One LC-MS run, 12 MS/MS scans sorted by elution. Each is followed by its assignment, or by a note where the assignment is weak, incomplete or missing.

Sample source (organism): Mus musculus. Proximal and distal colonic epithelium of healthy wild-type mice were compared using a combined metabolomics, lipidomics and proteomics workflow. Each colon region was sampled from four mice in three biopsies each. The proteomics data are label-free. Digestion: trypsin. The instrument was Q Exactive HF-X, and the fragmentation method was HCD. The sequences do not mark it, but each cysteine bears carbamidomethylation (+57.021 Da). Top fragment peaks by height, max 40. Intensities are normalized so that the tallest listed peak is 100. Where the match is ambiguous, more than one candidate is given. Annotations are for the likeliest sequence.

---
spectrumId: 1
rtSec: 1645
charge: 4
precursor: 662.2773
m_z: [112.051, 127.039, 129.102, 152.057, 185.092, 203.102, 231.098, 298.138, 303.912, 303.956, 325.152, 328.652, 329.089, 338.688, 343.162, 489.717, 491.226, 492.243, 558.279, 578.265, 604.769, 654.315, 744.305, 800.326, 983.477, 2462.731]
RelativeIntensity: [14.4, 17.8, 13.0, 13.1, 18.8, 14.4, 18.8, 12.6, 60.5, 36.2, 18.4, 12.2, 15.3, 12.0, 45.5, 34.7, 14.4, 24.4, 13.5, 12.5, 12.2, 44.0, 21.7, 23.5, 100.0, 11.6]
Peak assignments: 129.10 y1-H2O, 203.10 a2, 231.10 b2, 491.23 y4, 578.27 y5
Likeliest peptide: TEDEGKVQHN(+0.98)GNCQPNEESPCSK with an M+1 precursor (40%); alternatively TEDEGKVQHNGN(+0.98)CQPNEESPCSK with an M+1 precursor (10%); alternatively TEDEGKVQHNGNCQPN(+0.98)EESPCSK with an M+1 precursor (5%)
Observed mass: 2645.080 Da (M+1 peak)

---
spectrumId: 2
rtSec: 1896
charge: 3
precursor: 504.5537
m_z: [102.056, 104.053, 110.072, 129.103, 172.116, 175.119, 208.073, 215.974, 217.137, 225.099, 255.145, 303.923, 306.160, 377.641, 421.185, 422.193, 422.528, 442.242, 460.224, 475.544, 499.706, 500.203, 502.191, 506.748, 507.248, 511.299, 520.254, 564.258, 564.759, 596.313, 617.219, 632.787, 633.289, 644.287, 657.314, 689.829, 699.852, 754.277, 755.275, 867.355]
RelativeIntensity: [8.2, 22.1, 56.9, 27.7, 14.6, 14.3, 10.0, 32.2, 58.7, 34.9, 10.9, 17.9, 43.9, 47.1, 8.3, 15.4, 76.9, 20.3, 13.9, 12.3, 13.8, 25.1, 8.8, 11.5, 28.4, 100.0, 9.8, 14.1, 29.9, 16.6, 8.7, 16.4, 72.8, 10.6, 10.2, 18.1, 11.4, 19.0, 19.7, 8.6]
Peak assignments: 102.06 Imm-E, 104.05 Imm-M, 110.07 Imm-H, 175.12 y1, 225.10 b2, 306.16 y2, 421.19 y3, 475.54 y11+++, 520.25 y4, 644.29 y10++, 657.31 y5
Likeliest peptide: SHNQMQEHVDMR (99%)
Mass error: -0.8 ppm; Observed mass: 1510.639 Da

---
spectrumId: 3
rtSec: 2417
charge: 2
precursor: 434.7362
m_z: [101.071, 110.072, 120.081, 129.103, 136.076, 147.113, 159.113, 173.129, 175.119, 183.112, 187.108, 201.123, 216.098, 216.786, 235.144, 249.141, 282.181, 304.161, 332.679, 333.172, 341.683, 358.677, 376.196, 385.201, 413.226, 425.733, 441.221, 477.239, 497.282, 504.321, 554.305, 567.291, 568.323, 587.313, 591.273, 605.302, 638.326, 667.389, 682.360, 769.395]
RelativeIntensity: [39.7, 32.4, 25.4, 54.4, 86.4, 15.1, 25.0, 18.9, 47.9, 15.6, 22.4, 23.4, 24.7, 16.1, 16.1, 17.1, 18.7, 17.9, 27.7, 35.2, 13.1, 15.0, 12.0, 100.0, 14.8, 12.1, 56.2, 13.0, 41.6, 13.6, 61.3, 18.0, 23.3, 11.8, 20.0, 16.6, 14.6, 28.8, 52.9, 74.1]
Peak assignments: 101.07 Imm-Q, 110.07 Imm-H, 159.11 a2, 175.12 y1, 187.11 b2, 216.10 SQ internal, 304.16 y2, 332.68 y5-H2O++, 333.17 y5-NH3++, 341.68 y5++, 376.20 y6-H2O++, 385.20 y6++, 425.73 precursor-H2O++, 441.22 y3, 554.31 y4, 682.36 y5, 769.40 y6
Likeliest peptide: VSQLHER (99%)
Mass error: +1.8 ppm; Observed mass: 867.458 Da

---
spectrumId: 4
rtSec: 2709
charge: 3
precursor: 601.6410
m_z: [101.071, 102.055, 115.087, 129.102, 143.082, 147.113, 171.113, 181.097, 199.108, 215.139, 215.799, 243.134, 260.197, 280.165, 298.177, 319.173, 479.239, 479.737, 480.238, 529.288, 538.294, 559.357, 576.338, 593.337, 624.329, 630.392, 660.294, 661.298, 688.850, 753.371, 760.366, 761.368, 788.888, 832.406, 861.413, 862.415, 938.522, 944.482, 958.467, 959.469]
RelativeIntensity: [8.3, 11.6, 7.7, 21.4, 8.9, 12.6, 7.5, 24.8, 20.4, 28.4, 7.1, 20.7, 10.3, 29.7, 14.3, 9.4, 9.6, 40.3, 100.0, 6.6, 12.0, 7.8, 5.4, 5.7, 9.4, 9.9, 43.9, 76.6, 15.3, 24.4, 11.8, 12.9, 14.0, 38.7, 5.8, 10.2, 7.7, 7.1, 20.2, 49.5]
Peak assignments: 101.07 Imm-Q, 102.06 Imm-E, 129.10 y1-H2O, 147.11 y1, 559.36 y4, 630.39 y5
Likeliest peptide: CKQLEEEQQALQK(+43.01)K (35%)
Observed mass: 1801.901 Da

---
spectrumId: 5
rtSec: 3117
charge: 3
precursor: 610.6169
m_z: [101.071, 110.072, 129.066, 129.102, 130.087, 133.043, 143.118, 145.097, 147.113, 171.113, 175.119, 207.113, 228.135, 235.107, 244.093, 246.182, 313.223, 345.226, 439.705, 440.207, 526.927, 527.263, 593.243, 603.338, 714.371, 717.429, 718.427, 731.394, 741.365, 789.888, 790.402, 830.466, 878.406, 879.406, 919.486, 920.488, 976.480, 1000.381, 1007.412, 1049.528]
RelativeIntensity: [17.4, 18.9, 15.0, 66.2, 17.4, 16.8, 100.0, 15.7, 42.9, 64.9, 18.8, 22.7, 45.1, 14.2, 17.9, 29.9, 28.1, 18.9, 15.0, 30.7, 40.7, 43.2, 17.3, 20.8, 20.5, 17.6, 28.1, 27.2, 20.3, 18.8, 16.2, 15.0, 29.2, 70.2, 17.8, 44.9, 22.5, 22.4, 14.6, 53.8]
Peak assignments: 101.07 Imm-Q, 110.07 Imm-H, 129.10 y1-H2O, 130.09 y1-NH3, 133.04 a1, 147.11 y1, 246.18 y2, 603.34 y5, 714.37 y6-NH3, 731.39 y6, 830.47 y7, 1000.38 b9
Likeliest peptide: CSVQHDSN(+0.98)AVQELDVK (75%); alternatively CSVQ(+0.98)HDSNAVQELDVK (10%)
The fragments leave the site open.
Observed mass: 1828.829 Da

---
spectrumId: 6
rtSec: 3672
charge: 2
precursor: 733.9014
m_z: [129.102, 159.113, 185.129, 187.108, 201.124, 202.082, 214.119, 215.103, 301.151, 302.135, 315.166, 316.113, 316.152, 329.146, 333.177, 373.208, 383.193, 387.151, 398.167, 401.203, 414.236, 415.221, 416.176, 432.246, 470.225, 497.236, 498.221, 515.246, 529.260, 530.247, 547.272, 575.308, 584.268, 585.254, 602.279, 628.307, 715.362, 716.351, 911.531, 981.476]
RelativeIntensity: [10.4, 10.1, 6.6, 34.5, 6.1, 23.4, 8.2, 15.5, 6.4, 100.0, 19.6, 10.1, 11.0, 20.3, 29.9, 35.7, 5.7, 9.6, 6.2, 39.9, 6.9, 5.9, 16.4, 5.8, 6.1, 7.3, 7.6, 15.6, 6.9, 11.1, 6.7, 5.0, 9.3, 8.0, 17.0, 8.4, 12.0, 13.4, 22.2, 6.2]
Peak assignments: 185.13 b2, 911.53 y8
Likeliest peptide: ALAGDQPTVQTPLR (55%)
Observed mass: 1465.788 Da

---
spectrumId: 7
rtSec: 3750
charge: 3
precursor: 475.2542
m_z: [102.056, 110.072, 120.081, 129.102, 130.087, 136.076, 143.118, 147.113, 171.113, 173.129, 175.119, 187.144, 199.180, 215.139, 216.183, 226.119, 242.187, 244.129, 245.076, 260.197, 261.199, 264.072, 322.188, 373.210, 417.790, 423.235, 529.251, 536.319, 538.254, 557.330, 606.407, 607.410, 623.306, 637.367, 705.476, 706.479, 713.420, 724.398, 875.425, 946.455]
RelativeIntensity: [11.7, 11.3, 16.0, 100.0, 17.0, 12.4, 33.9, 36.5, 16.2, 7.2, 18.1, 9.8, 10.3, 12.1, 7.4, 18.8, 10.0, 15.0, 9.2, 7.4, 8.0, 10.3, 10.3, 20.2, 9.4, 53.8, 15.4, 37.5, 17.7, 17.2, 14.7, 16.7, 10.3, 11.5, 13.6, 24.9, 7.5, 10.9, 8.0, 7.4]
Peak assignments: 102.06 Imm-E, 120.08 Imm-F, 175.12 y1, 242.19 b2, 322.19 y2, 423.24 y3, 536.32 y4, 637.37 y5, 724.40 y6
Likeliest peptide: IKN(+0.98)EVDSTLTFR (85%); alternatively IKNEVDSTLTFR with an M+1 precursor (5%)
A deamidated peptide is hard to tell from a heavier isotope of the unmodified one.
Mass error: +3.7 ppm; Observed mass: 1422.741 Da

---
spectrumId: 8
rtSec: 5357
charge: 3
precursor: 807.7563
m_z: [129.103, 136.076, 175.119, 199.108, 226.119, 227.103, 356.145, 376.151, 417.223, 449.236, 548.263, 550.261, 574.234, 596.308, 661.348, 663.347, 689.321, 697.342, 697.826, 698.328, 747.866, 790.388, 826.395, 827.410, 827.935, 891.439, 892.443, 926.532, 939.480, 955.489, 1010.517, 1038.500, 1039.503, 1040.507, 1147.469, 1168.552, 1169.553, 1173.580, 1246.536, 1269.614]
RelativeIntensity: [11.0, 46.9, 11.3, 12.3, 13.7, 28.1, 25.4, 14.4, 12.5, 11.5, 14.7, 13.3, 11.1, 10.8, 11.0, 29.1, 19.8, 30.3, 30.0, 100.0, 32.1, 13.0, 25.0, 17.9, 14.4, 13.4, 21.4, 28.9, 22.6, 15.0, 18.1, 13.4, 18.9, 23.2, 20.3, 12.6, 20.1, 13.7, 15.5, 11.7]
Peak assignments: 136.08 Imm-Y, 175.12 y1, 199.11 b2-NH3, 747.87 y12++, 926.53 b10, 955.49 y7, 1269.61 y10
Likeliest peptide: SKSVLSGGPLPQGQEFELYEVR with an M+1 precursor (60%)
Observed mass: 2420.247 Da (M+1 peak)

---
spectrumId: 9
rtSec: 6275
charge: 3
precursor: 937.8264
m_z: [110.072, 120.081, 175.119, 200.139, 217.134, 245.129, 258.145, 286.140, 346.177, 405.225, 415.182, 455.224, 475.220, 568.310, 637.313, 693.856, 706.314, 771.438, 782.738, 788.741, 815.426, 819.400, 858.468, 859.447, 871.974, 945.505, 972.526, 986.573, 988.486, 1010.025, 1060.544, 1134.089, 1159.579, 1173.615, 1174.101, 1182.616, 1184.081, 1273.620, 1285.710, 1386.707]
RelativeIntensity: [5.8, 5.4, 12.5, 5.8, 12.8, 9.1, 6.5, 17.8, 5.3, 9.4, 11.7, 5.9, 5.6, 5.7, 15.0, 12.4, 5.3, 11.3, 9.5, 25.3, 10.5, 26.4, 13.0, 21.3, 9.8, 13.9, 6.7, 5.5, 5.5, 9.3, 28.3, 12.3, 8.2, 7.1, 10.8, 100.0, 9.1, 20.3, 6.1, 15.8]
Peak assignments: 120.08 Imm-F, 175.12 y1, 258.15 a3, 286.14 b3, 858.47 y7
Likeliest peptide: TPSQVEPLNTEIMRLFPQAARQER (30%); alternatively YAFLLHGYQPVHPSFPVEVLIN(+0.98)GGR (10%)
More than one peptide fits the precursor and some of the fragments.
Observed mass: 2810.457 Da

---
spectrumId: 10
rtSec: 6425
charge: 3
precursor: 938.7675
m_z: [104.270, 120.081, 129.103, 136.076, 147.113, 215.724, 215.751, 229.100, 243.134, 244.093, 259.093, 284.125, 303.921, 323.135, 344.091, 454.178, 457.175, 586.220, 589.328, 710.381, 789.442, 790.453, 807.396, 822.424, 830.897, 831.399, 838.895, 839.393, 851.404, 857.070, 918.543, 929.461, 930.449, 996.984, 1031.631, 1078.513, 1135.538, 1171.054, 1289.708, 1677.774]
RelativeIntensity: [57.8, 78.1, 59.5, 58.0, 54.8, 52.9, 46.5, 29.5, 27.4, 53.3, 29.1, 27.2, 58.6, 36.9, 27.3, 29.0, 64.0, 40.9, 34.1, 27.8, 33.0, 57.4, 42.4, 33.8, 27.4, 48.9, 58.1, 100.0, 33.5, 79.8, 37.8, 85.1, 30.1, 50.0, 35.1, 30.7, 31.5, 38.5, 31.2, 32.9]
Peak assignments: 120.08 Imm-F, 136.08 Imm-Y, 244.09 b2, 323.14 b3-H2O, 454.18 b4-H2O, 838.90 y14++, 839.39 y14++ iso1
Likeliest peptide: ENPMANYTTIPTEVM(+15.99)DHTISPFMR with an M+3 precursor (25%); alternatively ENPMAN(+0.98)YTTIPTEVMDHTISPFM(+15.99)R with an M+2 precursor (20%); alternatively ENPMANYTTIPTEVMDHTISPFM(+15.99)R with an M+3 precursor (5%)
Observed mass: 2813.281 Da (M+3 peak)

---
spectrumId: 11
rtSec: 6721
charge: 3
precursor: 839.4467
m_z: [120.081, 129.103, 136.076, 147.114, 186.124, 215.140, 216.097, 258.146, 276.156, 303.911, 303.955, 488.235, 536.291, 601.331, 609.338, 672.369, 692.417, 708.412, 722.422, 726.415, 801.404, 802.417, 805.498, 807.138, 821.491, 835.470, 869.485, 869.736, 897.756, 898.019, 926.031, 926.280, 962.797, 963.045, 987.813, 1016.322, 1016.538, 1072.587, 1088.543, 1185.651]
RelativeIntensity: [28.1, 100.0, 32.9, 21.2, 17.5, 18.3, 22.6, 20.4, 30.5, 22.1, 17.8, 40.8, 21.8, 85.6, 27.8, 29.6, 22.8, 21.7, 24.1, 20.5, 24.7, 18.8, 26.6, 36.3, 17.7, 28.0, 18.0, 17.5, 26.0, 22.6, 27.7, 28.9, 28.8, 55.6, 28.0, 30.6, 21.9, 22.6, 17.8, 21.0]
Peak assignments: 215.14 y2-H2O, 216.10 b2, 536.29 b10++, 601.33 y5, 672.37 y6, 801.40 y7
Likeliest peptide: SQGVSKLEELLLEASQEAPRDTL with an M+3 precursor (60%)
Observed mass: 2515.318 Da (M+3 peak)

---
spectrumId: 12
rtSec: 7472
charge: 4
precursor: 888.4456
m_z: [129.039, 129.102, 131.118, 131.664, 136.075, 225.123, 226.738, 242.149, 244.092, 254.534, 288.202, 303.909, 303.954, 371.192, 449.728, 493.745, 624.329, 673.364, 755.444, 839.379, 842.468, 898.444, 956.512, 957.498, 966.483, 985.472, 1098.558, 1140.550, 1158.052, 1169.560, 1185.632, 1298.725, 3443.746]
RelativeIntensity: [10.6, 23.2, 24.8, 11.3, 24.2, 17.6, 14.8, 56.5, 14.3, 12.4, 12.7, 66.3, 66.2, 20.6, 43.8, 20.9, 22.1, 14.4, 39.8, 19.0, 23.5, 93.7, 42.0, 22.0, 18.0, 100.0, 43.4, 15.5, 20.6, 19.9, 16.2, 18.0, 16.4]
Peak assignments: 129.10 y1-H2O, 136.08 Imm-Y, 225.12 b2-NH3, 242.15 b2, 244.09 EN internal, 371.19 b3, 449.73 y8++, 898.44 y8, 956.51 b8-NH3, 966.48 b17++, 985.47 y9, 1098.56 y10, 1169.56 b20++
Likeliest peptide: IQEYNVLLDTLSRAEEGYENLLSPSDMAHIK with an M+2 precursor (55%)
Observed mass: 3549.753 Da (M+2 peak)